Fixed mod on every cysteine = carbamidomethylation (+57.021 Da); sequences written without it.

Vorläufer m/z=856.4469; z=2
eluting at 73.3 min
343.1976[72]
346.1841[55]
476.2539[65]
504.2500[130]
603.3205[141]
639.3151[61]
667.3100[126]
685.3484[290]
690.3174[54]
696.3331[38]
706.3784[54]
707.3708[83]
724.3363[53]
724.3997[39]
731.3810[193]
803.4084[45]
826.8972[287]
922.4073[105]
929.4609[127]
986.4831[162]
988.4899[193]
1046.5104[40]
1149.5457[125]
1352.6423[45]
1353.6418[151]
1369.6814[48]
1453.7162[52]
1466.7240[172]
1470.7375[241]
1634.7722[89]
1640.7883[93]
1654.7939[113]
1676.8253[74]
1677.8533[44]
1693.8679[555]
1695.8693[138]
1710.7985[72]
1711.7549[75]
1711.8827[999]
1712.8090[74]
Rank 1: QITPANVGQLEEAWR (0.90)
PTMs: none; Elemental formula: C75H118N22O24; Precursor error: +6.0 ppm; Intensity explained: 40%; Cleavages seen: 5 of 14; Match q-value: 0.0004; Neutral mass: 1710.879 Da; Residues whose order the peaks leave open: Q1-I2, P4-V7, G8-Q9, E11-R15
Peak identities:
- 343.1976: b3
- 685.3484: y12^2
- 690.3174: y5
- 706.3784: b7-H2O
- 707.3708: b7-NH3
- 724.3997: b7
- 803.4084: y6
- 988.4899: y8
- 1352.6423: y12-NH3
- 1369.6814: y12
- 1453.7162: y13-NH3
- 1470.7375: y13
- 1711.8827: parent

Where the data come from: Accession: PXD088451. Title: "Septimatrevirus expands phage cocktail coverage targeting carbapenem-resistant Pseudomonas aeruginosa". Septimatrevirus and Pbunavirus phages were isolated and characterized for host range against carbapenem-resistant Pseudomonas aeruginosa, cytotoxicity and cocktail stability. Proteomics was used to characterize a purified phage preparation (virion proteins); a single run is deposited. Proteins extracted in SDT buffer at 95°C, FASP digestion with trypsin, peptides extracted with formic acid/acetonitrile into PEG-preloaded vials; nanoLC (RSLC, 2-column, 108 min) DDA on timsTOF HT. The digestion used trypsin. Mass spectrometer: timsTOF HT.